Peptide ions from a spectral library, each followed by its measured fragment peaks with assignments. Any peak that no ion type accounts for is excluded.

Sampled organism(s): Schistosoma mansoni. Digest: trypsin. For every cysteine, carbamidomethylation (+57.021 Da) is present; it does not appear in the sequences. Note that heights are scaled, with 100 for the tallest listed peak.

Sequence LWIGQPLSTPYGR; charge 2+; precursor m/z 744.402
1188.635 / 36 <y11>
1075.553 / 54 <y10>
890.470 / 100 <y8>
680.342 / 13 <y6>
492.258 / 14 <y4>
300.170 / 56 <b2>
272.175 / 38 <a2>
175.119 / 42 <y1>
159.092 / 27 <imm(W)>
136.076 / 60 <imm(Y)>
Certainty: 0.99

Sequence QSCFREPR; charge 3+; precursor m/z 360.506
791.312 / 5 <b6-NH3>
704.384 / 10 <y5>
687.355 / 11 <y5-NH3>
662.268 / 8 <b5-NH3>
593.249 / 12 <int CFRE>
540.287 / 6 <y4-NH3>
433.219 / 12 <int FRE>
401.214 / 7 <y3>
383.202 / 5 <y3-H2O>
272.171 / 100 <y2>
255.145 / 7 <y2-NH3>
199.071 / 5 <b2-NH3>
198.087 / 5 <b2-H2O>
175.119 / 32 <y1>
133.043 / 22 <imm(C(cam))>
120.081 / 15 <imm(F)>
112.087 / 9 <imm(R-NH3)>
102.055 / 10 <imm(E)>
101.071 / 9 <a1>
84.045 / 47 <imm(E-H2O)>
Certainty: 0.99

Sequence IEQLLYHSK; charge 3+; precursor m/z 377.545
647.351 / 12 <y5>
629.342 / 2 <y5-H2O>
534.267 / 13 <y4>
516.258 / 3 <y4-H2O>
414.213 / 4 <int LYH>
388.162 / 3 <int YHS>
371.205 / 11 <y3>
353.190 / 5 <y3-H2O>
301.129 / 11 <int YH>
258.109 / 3 <int EQ>
243.134 / 3 <b2>
240.098 / 8 <int EQ-H2O>
234.145 / 8 <y2>
225.098 / 5 <int HS>
215.139 / 8 <a2>
147.113 / 7 <y1>
136.076 / 5 <imm(Y)>
130.086 / 4 <y1-NH3>
129.102 / 11 <y1-H2O>
110.071 / 15 <imm(H)>
102.055 / 7 <imm(E)>
101.071 / 4 <imm(Q)>
86.097 / 100 <imm(L/I)>
84.082 / 14 <imm(K-NH3)>
84.045 / 10 <imm(E-H2O)>
Certainty: 0.99

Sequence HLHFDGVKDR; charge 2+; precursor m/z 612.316
973.484 / 50 <y8>
836.427 / 26 <y7>
689.358 / 11 <y6>
574.330 / 31 <y5>
370.198 / 17 <b3-H2O>
285.134 / 8 <int HF>
257.139 / 6 <int HF-CO>
251.150 / 41 <b2>
223.155 / 57 <a2>
175.119 / 34 <y1>
120.081 / 13 <imm(F)>
110.071 / 100 <imm(H)>
86.097 / 26 <imm(L/I)>
Certainty: 0.99

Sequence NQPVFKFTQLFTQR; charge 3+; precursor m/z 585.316
1315.716 / 33 <y10>
1040.554 / 100 <y8>
893.483 / 63 <y7>
792.436 / 24 <y6>
664.377 / 22 <y5>
551.294 / 32 <y4>
404.225 / 14 <y3>
243.109 / 16 <b2>
226.082 / 21 <b2-NH3>
175.119 / 18 <y1>
Certainty: 0.99